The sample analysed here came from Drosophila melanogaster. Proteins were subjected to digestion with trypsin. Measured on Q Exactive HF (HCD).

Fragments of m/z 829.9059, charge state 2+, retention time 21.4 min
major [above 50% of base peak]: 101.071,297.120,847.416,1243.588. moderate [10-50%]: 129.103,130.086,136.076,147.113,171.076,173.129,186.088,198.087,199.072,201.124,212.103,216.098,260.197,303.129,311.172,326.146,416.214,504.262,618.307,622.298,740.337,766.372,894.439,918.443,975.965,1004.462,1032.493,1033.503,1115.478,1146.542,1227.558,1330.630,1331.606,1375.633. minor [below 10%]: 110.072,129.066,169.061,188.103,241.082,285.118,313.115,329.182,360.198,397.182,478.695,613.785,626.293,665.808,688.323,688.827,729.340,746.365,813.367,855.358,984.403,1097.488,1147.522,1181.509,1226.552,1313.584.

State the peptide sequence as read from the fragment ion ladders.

The neutral mass is 1657.797 Da for the 2+ precursor at m/z 829.9059.

For the y series, read from the C-terminus and start from water plus a proton (19.018):
y1 147.113: +128.095 = K
y2 260.197: +113.084 = L/I
y4 504.262: +244.065 = tentatively D + E, order unknown
y5 618.307: +114.045 = N
y6 746.365: +128.058 = Q
y7 847.416: +101.051 = T
y8 918.443: +71.027 = A
y9 1032.493: +114.050 = N
y10 1146.542: +114.049 = N
y11 1243.588: +97.046 = P
y12 1330.630: +87.042 = S
Gap from the last y ion to MH+: 328.17 = residues not identified by this step

b series, reading in from the N-terminus, initial value a proton (1.007):
b2 201.124: +200.117 = tentatively L/I + S, or T + V, order unknown
b3 329.182: +128.058 = Q
b4 416.214: +87.032 = S

Partial sequence: [200.117 Da]QSPNNATQN[244.065 Da]LK. Read L as L or I.

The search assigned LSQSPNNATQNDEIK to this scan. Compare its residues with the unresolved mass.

Gap 200.117 -> LS (200.116)
Gap 244.065 -> DE (244.070)
Peptide mass: 1657.791 Da (calculated).

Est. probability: 99%
Fragment ions: 101.071 (Q immonium), 129.103 (y_1-18), 130.086 (y_1-17), 147.113 (y_1), 173.129 (a_2), 186.088 (NA internal), 188.103 (SQ-28 internal), 198.087 (SQ-18 internal), 201.124 (b_2), 212.103 (PN internal), 216.098 (SQ internal), 260.197 (y_2), 285.118 (SQS-18 internal), 303.129 (SQS internal), 311.172 (b_3-18), 326.146 (PNN internal), 329.182 (b_3), 397.182 (PNNA internal), 416.214 (b_4), 504.262 (y_4), 613.785 (y_11-17(2+)), 618.307 (y_5), 622.298 (y_11(2+)), 626.293 (PNNATQ internal), 665.808 (y_12(2+)), 729.340 (y_6-17), 746.365 (y_6), 847.416 (y_7), 918.443 (y_8), 1032.493 (y_9), 1033.503 (y_9 isotope), 1146.542 (y_10), 1226.552 (y_11-17), 1243.588 (y_11), 1313.584 (y_12-17), 1330.630 (y_12)